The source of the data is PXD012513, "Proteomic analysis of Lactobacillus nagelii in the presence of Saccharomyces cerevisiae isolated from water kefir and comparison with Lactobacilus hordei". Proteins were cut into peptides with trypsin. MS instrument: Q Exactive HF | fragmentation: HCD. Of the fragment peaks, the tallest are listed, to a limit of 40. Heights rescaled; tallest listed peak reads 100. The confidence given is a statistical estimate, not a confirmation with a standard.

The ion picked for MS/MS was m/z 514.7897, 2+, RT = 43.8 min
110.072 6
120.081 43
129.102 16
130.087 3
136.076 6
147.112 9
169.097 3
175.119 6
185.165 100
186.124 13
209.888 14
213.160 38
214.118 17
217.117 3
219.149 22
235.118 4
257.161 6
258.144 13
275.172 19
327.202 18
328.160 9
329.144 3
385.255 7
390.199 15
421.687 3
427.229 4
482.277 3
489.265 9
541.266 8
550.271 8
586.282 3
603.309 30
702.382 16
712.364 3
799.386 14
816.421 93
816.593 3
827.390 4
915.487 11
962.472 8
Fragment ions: 147.112 y_1 +K | 275.172 y_2 +Q | 390.199 y_3 +D | 489.265 y_4 +V | 603.309 y_5 +N | 702.382 y_6 +V | 816.421 y_7 +N | 915.487 y_8 +V | 213.160 b_2 +LV | 327.202 b_3 +N | 129.102 y_1-H2O | 130.087 y_1-NH3 | 257.161 y_2-H2O | 258.144 y_2-NH3 | 586.282 y_5-NH3 | 799.386 y_7-NH3 | 185.165 a_2 | 186.124 int(VN-CO) | 214.118 int(VN) | 328.160 int(NVN) | 329.144 int(NVD) | 427.229 int(VNVN)
Suggested sequence: LVNVNVDQK
Confidence in the match: 99%
Calculated mass: 1027.5662 Da | Precursor error: -1.3 ppm | Intensity explained: 75% | Cleavages seen: 8 of 8 | Protein match: Ribonuclease R (rnr, A0A3S6QMY6) | Protein positions: 705-713 | Protein's organism: Liquorilactobacillus hordei | Stretches of unproven order: none